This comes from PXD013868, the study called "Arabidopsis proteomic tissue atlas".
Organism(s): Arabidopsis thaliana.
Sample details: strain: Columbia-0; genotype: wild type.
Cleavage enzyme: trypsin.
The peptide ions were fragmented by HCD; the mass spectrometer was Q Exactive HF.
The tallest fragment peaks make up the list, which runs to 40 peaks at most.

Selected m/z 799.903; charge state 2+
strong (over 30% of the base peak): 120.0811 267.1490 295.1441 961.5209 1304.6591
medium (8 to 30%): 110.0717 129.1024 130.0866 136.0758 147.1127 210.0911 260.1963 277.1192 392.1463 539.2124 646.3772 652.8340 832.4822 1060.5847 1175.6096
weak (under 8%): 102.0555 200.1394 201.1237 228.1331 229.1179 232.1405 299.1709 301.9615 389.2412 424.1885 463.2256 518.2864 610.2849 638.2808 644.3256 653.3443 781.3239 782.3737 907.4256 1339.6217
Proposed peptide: FFEDVESVKEELK, 0.99
Mods: none
Explained intensity: 85%
Bond coverage: 10 of 12
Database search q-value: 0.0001
Protein: Syntaxin-121 (SYP121, Q9ZSD4)
Protein positions: 47-59
Species: Arabidopsis thaliana
Measured neutral mass: 1597.791 Da
Order not fixed by the main ion series: S7-V8
Explained peaks: E immonium (102.06), F immonium (120.08), y1-H2O (129.10), y1-NH3 (130.09), y1 (147.11), int(VE-CO) (201.12), int(VE) (229.12), y2 (260.20), a2 (267.15), int(FE) (277.12), b2 (295.14), y3 (389.24), int(FED) (392.15), b3 (424.19), y4 (518.29), b4 (539.21), a5 (610.28), b5 (638.28), y11-NH3++ (644.33), y5 (646.38), y11++ (652.83), y7 (832.48), y8 (961.52), y9 (1060.58), y10 (1175.61), y11 (1304.66), b11 (1339.62)